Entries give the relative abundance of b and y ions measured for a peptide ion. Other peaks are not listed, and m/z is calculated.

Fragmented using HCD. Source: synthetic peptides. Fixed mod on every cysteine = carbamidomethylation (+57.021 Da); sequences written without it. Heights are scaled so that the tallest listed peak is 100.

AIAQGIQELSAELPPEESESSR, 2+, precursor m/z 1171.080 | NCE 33
```
175.119: I = 10 = y1
185.128: I = 10 = b2
349.183: I = 6 = y3
441.246: I = 7 = b5
565.258: I = 14 = y5
694.300: I = 6 = y6
811.431: I = 8 = b8
920.396: I = 7 = y8
1017.448: I = 100 = y9
1130.532: I = 20 = y10
1330.612: I = 10 = y12
1417.644: I = 13 = y13
1530.728: I = 9 = y14
```

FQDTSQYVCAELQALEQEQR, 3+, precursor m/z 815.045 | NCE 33
```
175.119: I = 38 = y1
276.134: I = 21 = b2
303.178: I = 26 = y2
345.164: I = 3 = y5++
391.161: I = 9 = b3
432.220: I = 18 = y3
492.209: I = 9 = b4
560.279: I = 46 = y4
689.321: I = 72 = y5
707.299: I = 16 = b6
802.405: I = 83 = y6
870.363: I = 23 = b7
873.442: I = 100 = y7
969.431: I = 16 = b8
1001.501: I = 65 = y8
1114.585: I = 31 = y9
1129.462: I = 5 = b9
1200.499: I = 9 = b10
1243.628: I = 17 = y10
1314.665: I = 12 = y11
1329.542: I = 12 = b11
1474.695: I = 17 = y12
1573.764: I = 5 = y13
```

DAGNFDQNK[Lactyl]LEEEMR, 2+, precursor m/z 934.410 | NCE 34
```
175.119: I = 73 = y1
187.071: I = 56 = b2
244.093: I = 26 = b3
306.159: I = 53 = y2
358.136: I = 33 = b4
435.202: I = 39 = y3
505.204: I = 25 = b5
564.245: I = 54 = y4
620.231: I = 8 = b6
693.287: I = 90 = y5
806.371: I = 100 = y6
862.333: I = 5 = b8
1006.487: I = 54 = y7
1120.530: I = 74 = y8
1248.589: I = 56 = y9
1363.616: I = 90 = y10
1510.684: I = 35 = y11
```

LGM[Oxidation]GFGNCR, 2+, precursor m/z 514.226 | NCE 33
```
171.113: I = 39 = b2
175.119: I = 80 = y1
253.611: I = 5 = y4++
318.148: I = 18 = b3
355.656: I = 10 = y6++
375.170: I = 6 = b4
457.684: I = 20 = y8++
506.214: I = 31 = y4
710.304: I = 100 = y6
914.361: I = 29 = y8
```